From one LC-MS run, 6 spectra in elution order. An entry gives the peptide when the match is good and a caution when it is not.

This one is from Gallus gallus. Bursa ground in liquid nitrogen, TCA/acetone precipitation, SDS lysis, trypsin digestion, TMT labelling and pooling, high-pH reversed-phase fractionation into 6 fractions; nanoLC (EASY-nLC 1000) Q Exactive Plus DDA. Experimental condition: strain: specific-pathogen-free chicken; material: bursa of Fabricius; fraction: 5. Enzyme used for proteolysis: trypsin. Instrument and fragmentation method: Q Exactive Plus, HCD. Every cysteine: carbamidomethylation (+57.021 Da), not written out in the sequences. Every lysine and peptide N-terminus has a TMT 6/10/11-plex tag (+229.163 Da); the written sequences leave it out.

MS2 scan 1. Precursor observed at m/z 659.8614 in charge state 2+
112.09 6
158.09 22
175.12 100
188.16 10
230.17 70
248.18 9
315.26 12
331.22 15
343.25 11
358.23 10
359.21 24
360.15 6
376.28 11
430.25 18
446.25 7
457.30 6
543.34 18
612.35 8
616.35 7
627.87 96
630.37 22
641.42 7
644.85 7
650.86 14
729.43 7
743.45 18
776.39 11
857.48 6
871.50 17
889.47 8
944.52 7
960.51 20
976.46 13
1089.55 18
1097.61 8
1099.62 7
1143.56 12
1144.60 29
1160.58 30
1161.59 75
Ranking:
- EALSLQASDR (confidence 0.98)
Mods: only the fixed ones | Molecular formula: C52[13C]4H96N15[15N]O20 | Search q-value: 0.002 | Neutral mass: 1317.708 Da
Ion assignments:
175.12,y1
776.39,y7
889.47,y8
960.51,y9
359.21,b1
430.25,b2
543.34,b3
630.37,b4
743.45,b5
871.50,b6
1144.60,b9
158.09,y1-17
360.15,y3-17
612.35,b4-18
331.22,a1
650.86,parent-18(2+)
112.09,R-17 immonium
230.17,whole tag

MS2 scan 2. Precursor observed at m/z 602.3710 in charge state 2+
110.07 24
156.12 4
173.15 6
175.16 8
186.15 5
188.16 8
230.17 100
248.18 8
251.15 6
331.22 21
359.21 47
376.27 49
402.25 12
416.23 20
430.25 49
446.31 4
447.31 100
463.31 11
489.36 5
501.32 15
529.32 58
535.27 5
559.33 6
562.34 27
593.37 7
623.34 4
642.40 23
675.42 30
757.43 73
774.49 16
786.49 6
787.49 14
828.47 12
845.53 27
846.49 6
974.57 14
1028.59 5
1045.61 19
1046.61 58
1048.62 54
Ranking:
- EAVIDAK (confidence 0.95)
Mods: only the fixed ones | Molecular formula: C48[13C]8H96N10[15N]2O16 | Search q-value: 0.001 | Neutral mass: 1202.727 Da
Ion assignments:
376.27,y1
447.31,y2
562.34,y3
675.42,y4
774.49,y5
845.53,y6
359.21,b1
430.25,b2
529.32,b3
642.40,b4
757.43,b5
828.47,b6
331.22,a1
402.25,a2
501.32,a3
593.37,parent-18(2+)
230.17,whole tag

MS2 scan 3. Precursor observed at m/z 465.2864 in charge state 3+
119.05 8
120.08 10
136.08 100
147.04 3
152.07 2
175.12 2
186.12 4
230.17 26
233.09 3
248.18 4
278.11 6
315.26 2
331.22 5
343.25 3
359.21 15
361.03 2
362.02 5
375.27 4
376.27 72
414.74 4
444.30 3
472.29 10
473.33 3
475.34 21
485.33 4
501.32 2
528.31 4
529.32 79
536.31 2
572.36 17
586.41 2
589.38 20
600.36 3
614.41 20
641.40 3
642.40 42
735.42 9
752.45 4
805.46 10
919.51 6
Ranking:
- EIGIYNVK (confidence 0.99)
Mods: only the fixed ones | Molecular formula: C59[13C]8H110N12[15N]2O17 | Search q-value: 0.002 | Neutral mass: 1392.837 Da
Ion assignments:
376.27,y1
475.34,y2
589.38,y3
752.45,y4
359.21,b1
529.32,b3
642.40,b4
805.46,b5
919.51,b6
572.36,y3-17
735.42,y4-17
331.22,a1
444.30,a2
501.32,a3
614.41,a4
278.11,int. YN
136.08,Y immonium
230.17,whole tag

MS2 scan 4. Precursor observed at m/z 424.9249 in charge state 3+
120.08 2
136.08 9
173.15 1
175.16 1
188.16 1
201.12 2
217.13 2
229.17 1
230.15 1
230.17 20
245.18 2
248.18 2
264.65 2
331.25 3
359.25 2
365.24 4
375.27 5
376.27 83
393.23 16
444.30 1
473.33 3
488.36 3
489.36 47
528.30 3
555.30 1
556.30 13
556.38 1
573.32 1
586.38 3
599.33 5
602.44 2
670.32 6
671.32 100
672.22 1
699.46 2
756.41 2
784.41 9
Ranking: not identified
Neutral mass: 1271.753 Da

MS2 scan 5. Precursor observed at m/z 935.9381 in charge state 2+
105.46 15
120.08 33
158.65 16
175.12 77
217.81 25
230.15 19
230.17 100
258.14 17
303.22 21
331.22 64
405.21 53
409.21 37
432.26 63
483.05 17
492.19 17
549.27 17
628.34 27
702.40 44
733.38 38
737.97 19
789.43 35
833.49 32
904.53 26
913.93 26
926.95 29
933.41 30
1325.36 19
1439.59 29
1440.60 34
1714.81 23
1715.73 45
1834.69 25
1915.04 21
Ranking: no reliable match
Neutral mass: 1869.862 Da

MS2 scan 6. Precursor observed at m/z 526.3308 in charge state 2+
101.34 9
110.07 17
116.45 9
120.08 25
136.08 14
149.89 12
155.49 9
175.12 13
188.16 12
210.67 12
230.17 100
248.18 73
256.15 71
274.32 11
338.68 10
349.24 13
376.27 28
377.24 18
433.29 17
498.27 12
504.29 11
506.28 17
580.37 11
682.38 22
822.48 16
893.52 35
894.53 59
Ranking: unassigned
Neutral mass: 1050.647 Da